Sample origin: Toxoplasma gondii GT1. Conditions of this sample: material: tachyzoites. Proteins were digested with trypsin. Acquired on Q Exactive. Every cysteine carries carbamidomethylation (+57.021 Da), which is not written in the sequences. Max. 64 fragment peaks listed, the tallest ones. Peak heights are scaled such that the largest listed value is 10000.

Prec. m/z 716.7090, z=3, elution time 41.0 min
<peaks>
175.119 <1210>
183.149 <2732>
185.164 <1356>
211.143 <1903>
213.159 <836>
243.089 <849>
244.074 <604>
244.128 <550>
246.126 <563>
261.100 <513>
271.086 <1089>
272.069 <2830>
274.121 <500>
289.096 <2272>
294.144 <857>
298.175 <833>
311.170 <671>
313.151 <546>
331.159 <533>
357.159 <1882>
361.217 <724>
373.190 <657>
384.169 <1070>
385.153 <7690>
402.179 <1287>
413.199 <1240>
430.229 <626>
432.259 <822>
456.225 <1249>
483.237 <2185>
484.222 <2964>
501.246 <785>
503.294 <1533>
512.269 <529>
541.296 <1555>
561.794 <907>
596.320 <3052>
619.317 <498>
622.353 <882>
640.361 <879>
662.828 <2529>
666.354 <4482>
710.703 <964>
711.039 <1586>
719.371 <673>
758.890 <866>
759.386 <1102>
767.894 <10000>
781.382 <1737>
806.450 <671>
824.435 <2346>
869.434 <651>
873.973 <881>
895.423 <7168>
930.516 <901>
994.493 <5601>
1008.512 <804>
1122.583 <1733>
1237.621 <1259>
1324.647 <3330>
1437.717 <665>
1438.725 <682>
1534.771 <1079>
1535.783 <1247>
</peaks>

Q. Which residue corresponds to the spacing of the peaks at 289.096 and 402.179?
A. gap=113.083; residue=leucine or isoleucine (L/I); residue mass=113.084

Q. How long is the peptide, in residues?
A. It contains 19 residues.

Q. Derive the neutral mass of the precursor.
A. In daltons, 2147.105, from (m/z − 1.00728) × 3.

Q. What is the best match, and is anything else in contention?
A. QCIVLPISDKVNDYAASVR, firm, 99%

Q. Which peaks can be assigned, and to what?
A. {"y1": 175.119, "y3": 361.217, "y4": 432.259, "y5": 503.294, "y6": 666.354, "y7": 781.382, "y8": 895.423, "y9": 994.493, "y10": 1122.583, "y10++": 561.794, "y11": 1237.621, "y11++": 619.317, "y12": 1324.647, "y12++": 662.828, "y13": 1437.717, "y13++": 719.371, "y14": 1534.771, "y14++": 767.894, "y15++": 824.435, "y16++": 873.973, "y17++": 930.516, "b2": 289.096, "b3": 402.179, "b4": 501.246, "y14-H2O++": 758.890, "y14-NH3++": 759.386, "b2-H2O": 271.086, "b2-NH3": 272.069, "b3-H2O": 384.169, "b3-NH3": 385.153, "b4-H2O": 483.237, "b4-NH3": 484.222, "b5-H2O": 596.320, "b7-H2O": 806.450, "b9-H2O": 1008.512, "a2": 261.100, "p-H2O+++": 710.703, "p-NH3+++": 711.039, "int LP-CO": 183.149, "int IV-CO": 185.164, "int LP": 211.143, "int IV": 213.159, "int DK": 244.128, "int CI-CO": 246.126, "int CI": 274.121, "int PIS": 298.175, "int SDK-H2O": 313.151, "int SDK": 331.159, "int CIV": 373.190, "int PISD": 413.199, "int SDKV": 430.229, "int PISDK": 541.296, "int PISDKV": 640.361, "y13 13C": 1438.725, "y14 13C": 1535.783}

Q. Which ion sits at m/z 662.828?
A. m/z 662.828 is y12++: the last 12 residues (SDKVNDYAASVR), charge 2+.

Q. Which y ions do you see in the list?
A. y1, y3, y4, y5, y6, y7, y8, y9, y10, y11, y12, y13, y14, y15, y16 and y17.

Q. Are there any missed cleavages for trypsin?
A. The peptide has 1, after K10.

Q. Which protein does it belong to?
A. threonine--tRNA ligase (TGGT1_300260, A0A125YPX4), residues 734 to 752.